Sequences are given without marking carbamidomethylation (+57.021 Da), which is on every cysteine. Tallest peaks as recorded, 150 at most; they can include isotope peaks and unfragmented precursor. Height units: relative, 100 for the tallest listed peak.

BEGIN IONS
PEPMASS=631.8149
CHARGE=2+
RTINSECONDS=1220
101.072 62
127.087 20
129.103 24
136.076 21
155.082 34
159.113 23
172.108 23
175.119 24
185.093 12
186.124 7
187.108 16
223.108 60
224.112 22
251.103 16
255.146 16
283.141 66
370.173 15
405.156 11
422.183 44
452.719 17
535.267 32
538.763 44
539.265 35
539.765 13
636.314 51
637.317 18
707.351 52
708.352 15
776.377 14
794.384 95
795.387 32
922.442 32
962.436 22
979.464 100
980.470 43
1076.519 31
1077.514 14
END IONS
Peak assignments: 175.119: y1; 422.183: y3; 535.267: y4; 636.314: y5; 707.351: y6; 794.384: y7; 922.442: y8; 979.464: y9; 1076.519: y10; 538.763: y10^2; 187.108: b2; 405.156: y3-NH3; 776.377: y7-H2O; 452.719: y8-H2O^2; 962.436: y9-NH3; 159.113: a2; 127.087: int PG-CO; 155.082: int PG; 185.093: int SP; 283.141: int PGQ; 370.173: int SPGQ; 101.072: imm Q; 539.265: y10^2 13C; 539.765: y10^2 13C2; 637.317: y5 13C; 708.352: y6 13C; 795.387: y7 13C; 980.470: y9 13C; 1077.514: y10 13C
Best match: VSPGQSATISCR
Confidence: 0.99
Competing matches: nothing close
Chemical formula: C50H87N17O19S
Theoretical neutral mass: 1261.6085 Da
Precursor error: +5.4 ppm
Explained intensity: 84%
Bonds covered: 9 of 11
Source protein: Ig-like domain-containing protein (F6TED1)
Organism: Equus caballus
Neutral mass: 1261.615 Da
Peptide ends: one end was not made by the enzyme
Order not fixed by the main ion series: V1-S2, S10-C11

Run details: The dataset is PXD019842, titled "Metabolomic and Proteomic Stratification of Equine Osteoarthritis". The sample is from Equus caballus. enzyme=trypsin. Mass spectrometer used: Q Exactive.